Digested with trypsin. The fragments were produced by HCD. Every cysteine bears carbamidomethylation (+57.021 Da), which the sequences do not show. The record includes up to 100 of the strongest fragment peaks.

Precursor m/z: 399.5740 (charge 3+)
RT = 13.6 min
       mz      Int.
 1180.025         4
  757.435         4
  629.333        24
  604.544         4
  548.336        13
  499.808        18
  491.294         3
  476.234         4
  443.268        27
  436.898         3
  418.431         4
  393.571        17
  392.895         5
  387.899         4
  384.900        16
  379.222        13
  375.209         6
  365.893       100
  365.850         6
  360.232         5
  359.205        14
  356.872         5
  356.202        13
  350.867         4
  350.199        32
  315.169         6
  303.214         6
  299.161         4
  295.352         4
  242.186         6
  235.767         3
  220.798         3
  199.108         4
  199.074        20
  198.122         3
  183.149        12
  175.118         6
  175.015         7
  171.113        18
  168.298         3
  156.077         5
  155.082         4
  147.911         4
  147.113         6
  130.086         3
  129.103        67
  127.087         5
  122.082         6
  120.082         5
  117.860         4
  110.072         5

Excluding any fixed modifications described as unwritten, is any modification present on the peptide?
No, none.

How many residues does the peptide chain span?
It has 11 residues.

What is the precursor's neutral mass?
Neutral mass = 3 × (m/z − 1.00728) = 1195.700 Da.

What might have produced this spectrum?
TPIKKPGDGRK - 90%

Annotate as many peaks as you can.
147.11 [y1], 303.21 [y2], 360.23 [y3], 629.33 [y6], 315.17 [y6^2], 757.44 [y7], 379.22 [y7^2], 443.27 [y8^2], 499.81 [y9^2], 548.34 [y10^2], 365.89 [y10^3], 199.11 [b2], 129.10 [y1-H2O], 130.09 [y1-NH3], 491.29 [y9-NH3^2], 171.11 [a2], 393.57 [p-H2O^3]